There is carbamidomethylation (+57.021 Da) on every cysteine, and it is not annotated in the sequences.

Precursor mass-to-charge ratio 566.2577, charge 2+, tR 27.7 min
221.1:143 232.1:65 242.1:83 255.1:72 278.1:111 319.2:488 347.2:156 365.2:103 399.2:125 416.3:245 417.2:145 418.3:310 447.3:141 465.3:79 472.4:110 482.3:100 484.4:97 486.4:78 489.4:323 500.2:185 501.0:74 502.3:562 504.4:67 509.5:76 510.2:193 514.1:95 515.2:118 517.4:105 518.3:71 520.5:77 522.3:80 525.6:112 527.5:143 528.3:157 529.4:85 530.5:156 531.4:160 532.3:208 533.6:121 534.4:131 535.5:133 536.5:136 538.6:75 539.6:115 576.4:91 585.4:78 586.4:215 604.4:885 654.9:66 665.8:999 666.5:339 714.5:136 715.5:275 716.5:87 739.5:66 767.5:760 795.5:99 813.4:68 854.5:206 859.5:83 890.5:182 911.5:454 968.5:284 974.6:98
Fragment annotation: 232.1 y2; 319.2 y3; 418.3 y4; 489.4 y5; 604.4 y6; 767.5 y7; 854.5 y8; 911.5 y9; 968.5 y10; 221.1 b2; 278.1 b3; 365.2 b4; 528.3 b5; 714.5 b7; 813.4 b8; 586.4 y6-H2O; 347.2 b4-H2O; 510.2 b5-H2O; 795.5 b8-H2O
Putative IDs:
  YGGSYS[+27.9949]AVSGR | 90%
Calculated mass: 1130.4993 Da | Precursor mass error: +1.4 ppm | Explained intensity: 43% | Bond coverage: 9 of 10 | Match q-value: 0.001

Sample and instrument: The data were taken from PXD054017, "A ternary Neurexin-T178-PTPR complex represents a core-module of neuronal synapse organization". Organisms in this study: Mus musculus and Rattus norvegicus. Recorded for this sample: material: brain membrane fraction; treatment: affinity purification with anti-NRX1-3; method: Orbitrap Elite, CID top10. Proteins were cut into peptides with trypsin. The experiment used CID for fragmentation. Expect fragment mass errors of up to 0.5 m/z.